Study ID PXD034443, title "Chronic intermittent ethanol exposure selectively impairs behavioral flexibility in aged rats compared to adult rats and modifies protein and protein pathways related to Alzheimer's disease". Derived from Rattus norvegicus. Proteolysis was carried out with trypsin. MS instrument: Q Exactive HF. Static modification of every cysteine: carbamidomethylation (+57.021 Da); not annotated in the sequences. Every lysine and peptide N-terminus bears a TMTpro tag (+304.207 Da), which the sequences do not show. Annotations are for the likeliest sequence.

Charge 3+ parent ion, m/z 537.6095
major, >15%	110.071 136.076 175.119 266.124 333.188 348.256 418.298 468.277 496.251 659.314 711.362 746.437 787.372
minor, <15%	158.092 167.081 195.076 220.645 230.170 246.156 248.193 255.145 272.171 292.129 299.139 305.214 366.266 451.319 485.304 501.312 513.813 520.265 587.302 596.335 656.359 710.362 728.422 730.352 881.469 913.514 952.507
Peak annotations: 136.076 imm Y, 158.092 y1-NH3, 175.119 y1, 246.156 y2, 292.129 int. GAY, 305.214 tag ion, 333.188 y3, 468.277 b1, 496.251 y4, 596.335 b2, 659.314 y5, 711.362 b3, 730.352 y6, 787.372 y7, 881.469 b5, 952.507 b6
Candidates:
* YQDLGAYYSAR (0.99)
Formula: C67[13C]7H108N16[15N]2O22; Calculated mass: 1609.8061 Da; Explained intensity: 62%; Bonds covered: 10 of 10; Taxon: Rattus norvegicus; Neutral mass: 1609.807 Da; Residues whose order the peaks leave open: none